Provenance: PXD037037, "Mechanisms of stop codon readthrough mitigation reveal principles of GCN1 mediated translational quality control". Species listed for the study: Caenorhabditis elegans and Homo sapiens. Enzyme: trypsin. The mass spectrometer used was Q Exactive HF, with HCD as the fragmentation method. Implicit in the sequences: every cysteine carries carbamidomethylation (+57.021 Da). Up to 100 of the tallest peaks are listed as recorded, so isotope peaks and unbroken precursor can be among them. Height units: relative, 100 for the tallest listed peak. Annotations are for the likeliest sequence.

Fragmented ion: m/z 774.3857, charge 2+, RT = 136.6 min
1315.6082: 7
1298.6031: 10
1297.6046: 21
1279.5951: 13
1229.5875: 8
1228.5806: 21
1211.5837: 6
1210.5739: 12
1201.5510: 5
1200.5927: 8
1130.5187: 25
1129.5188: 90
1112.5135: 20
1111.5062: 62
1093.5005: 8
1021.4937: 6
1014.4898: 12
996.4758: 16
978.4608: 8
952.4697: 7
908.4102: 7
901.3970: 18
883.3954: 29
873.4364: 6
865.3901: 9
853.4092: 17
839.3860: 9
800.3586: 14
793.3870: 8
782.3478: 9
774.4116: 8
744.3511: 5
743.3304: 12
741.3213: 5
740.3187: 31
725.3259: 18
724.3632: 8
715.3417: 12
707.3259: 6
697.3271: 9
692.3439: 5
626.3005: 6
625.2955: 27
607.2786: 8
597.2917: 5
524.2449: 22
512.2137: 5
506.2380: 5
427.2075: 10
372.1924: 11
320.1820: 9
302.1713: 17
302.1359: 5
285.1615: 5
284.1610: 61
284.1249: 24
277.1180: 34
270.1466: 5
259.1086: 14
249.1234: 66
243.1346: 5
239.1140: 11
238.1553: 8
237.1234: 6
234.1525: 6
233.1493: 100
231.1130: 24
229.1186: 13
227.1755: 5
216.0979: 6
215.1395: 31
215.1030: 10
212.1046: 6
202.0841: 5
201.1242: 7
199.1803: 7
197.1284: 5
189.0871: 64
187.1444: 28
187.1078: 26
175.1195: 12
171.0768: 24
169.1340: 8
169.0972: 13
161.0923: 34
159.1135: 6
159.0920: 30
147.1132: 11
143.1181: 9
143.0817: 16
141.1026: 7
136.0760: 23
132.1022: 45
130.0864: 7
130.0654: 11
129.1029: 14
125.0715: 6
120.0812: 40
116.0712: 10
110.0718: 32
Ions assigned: y1 132.10, y2 233.15, y3 320.18, b2 277.12, b6 743.33, b7 800.36, b8 901.40, b9 1014.49, b10 1129.52, b11 1228.58, b12 1315.61, y2-18 215.14, y3-18 302.17, b2-18 259.11, b3-18 372.19, b6-18 725.33, b7-18 782.35, b8-18 883.40, b9-18 996.48, b10-18 1111.51, b11-18 1210.57, b12-18 1297.60, a2 249.12, a6 715.34, a11 1200.59, VS-28 internal 159.11, ST-28 internal 161.09, VS-18 internal 169.10, ST-18 internal 171.08, VS internal 187.11, ST internal 189.09, LD-28 internal 201.12, DV internal 215.10, LD internal 229.12, TH internal 239.11, DVS-18 internal 284.12, DVS internal 302.14, imm(H) 110.07, imm(F) 120.08, y2 isotope 234.15, b10-18 isotope 1112.51, b10 isotope 1130.52, b11-18 isotope 1211.58, b11 isotope 1229.59, b12-18 isotope 1298.60
Ranked matches:
  EFLDTHGTLDVSTI, very strong, 99%
Molecular formula: C68H106N16O25; Precursor error: +3.5 ppm; Bond coverage: 9 of 13; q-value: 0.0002; Species: Caenorhabditis elegans; Precursor neutral mass: 1546.757 Da; Residues the ladder does not order: E1-F2, L3-H6